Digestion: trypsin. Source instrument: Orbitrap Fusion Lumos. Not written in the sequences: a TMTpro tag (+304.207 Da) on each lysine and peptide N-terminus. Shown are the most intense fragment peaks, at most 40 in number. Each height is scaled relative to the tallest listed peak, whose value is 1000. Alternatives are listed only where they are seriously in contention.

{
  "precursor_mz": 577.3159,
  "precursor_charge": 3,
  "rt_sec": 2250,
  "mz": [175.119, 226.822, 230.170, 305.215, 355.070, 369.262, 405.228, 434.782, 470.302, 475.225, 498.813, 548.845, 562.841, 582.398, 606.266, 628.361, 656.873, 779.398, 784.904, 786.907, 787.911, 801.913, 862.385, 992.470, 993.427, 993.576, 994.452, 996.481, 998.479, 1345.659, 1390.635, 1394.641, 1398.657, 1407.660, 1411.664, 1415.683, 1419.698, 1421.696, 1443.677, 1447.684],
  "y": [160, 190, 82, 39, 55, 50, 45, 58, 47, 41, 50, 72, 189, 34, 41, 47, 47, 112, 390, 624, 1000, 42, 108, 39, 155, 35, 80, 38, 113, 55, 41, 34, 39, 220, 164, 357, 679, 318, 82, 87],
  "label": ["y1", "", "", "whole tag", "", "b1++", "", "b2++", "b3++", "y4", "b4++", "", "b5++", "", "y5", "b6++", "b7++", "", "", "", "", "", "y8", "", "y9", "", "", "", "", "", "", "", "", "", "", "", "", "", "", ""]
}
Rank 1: KMAGQMGNER, probability 99%
Modified residues: only the fixed ones; Error: -0.1 ppm; Bond coverage: 8 of 9; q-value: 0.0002; Precursor neutral mass: 1728.926 Da